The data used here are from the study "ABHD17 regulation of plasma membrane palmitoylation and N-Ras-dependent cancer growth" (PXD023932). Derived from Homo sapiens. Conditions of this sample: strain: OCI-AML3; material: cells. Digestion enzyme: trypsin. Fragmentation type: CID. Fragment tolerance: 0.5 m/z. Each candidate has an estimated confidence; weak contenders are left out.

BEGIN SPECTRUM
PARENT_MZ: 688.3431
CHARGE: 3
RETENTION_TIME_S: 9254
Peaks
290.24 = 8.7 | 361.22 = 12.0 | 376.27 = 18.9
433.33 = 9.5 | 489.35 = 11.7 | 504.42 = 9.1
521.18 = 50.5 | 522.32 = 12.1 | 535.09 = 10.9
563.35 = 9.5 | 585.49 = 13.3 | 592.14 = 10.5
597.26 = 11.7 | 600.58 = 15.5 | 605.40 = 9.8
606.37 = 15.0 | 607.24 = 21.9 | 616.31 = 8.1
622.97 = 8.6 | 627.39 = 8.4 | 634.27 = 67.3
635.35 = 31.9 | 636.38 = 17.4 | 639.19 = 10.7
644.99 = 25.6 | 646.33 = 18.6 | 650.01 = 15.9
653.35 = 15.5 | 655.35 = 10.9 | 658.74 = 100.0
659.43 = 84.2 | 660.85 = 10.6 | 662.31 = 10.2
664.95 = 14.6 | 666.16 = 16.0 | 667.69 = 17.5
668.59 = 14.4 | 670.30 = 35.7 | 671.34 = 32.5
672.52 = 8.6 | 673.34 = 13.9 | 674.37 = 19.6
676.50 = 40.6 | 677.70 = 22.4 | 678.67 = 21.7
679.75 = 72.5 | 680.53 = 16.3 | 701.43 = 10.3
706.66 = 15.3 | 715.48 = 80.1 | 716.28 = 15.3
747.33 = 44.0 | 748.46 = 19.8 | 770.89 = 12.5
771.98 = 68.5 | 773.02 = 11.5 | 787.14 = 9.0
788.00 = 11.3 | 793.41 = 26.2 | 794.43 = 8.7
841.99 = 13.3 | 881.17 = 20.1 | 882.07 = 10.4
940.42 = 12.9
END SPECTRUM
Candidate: (+229.16)-TSDIFFDNFIIC(+57.02)ADR 0.99
Modified residues: a TMT 6/10/11-plex tag on the N-terminus and carbamidomethylation on C12
Error: +2.0 ppm
Bond coverage: 9 of 14
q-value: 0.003
Taxon: Homo sapiens
Precursor neutral mass: 2062.007 Da
Order taken from the database: T1-I4, D7-N8, D14-R15
Ions assigned: 290.24 = y2; 361.22 = y3; 521.18 = y4; 522.32 = y4 M+1; 585.49 = b8++; 616.31 = y5-H2O; 634.27 = y5; 635.35 = y5 M+1; 646.33 = b4; 658.74 = b9++; 715.48 = b10++; 747.33 = y6; 748.46 = y6 M+1; 771.98 = b11++; 793.41 = b5; 794.43 = b5 M+1; 940.42 = b6